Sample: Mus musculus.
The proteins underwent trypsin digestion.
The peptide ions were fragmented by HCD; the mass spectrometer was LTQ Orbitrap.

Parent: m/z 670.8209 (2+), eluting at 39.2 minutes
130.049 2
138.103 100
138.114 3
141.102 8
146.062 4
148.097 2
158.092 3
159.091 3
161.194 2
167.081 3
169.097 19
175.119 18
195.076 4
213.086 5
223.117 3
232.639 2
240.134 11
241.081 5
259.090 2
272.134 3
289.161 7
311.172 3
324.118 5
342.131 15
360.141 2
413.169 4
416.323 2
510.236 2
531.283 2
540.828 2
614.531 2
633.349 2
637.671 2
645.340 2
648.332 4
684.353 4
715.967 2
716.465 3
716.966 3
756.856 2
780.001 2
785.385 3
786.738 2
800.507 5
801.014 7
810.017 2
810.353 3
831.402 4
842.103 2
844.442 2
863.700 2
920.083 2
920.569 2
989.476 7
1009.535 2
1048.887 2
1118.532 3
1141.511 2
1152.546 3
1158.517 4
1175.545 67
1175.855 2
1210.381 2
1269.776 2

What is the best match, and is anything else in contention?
{"[+28.0313]-HGESAWNLENR": 0.90}

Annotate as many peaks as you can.
| m/z | ion |
|---|---|
| 138.10 | a1 |
| 158.09 | y1-NH3 |
| 159.09 | imm(W) |
| 175.12 | y1 |
| 223.12 | b2 |
| 272.13 | y2-NH3 |
| 289.16 | y2 |
| 510.24 | b5 |
| 531.28 | y4 |
| 645.34 | y5 |
| 810.35 | b7 |
| 831.40 | y6 |
| 989.48 | y8 |
| 1118.53 | y9 |
| 1158.52 | y10-NH3 |
| 1175.55 | y10 |

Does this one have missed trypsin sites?
No missed cleavages.